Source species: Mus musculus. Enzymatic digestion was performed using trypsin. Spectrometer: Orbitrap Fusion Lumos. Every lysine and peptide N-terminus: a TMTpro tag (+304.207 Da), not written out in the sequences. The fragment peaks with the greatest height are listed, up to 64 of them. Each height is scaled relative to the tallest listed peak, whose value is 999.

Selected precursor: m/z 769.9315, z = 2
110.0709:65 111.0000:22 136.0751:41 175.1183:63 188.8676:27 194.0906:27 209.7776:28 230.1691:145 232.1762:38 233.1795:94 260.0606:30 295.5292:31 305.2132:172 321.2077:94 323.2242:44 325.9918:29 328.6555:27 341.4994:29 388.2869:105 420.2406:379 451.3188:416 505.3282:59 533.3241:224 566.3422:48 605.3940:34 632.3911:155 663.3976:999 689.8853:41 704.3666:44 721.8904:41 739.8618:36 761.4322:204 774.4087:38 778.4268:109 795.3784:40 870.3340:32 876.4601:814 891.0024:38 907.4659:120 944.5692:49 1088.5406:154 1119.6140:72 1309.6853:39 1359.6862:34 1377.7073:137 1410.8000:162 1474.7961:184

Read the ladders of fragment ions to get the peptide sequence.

Precursor m/z 769.9315, charge 2+, neutral mass 1537.848 Da.

y series from the C-terminal end, starting value H2O + H+ (19.018):
y1 451.3188: +432.3010 = K(+304.21)
y2 566.3422: +115.0234 = D
y3 663.3976: +97.0554 = P
y4 778.4268: +115.0292 = D
y5 907.4659: +129.0391 = E
y7 1119.6140: +212.1481 = a gap, perhaps L/I + V
From the last y ion up to MH+: 419.24 = D with the terminal +304.21

b-ion series, N-terminus onward, starting at 1.007 (a proton):
b1 420.2406: +419.2333 = D with the terminal +304.21
b2 533.3241: +113.0835 = L/I
b3 632.3911: +99.0670 = V
b4 761.4322: +129.0411 = E
b5 876.4601: +115.0279 = D
b7 1088.5406: +212.0805 = a gap, perhaps D + P
Gap between the last b ion and the whole peptide (MH+, less water): 432.30 = K(+304.21)

The peptide in the match is DIVEDPDK, at 1537.848 Da by calculation. The mass differences alone cannot distinguish L from I.

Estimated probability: 99%
Matched peaks: tag ion at 305.21, b1 at 420.24, y1 at 451.32, a2 at 505.33, b2 at 533.32, y2 at 566.34, b3 at 632.39, y3 at 663.40, b4 at 761.43, y4 at 778.43, b5 at 876.46, y5 at 907.47, b7 at 1088.54, y7 at 1119.61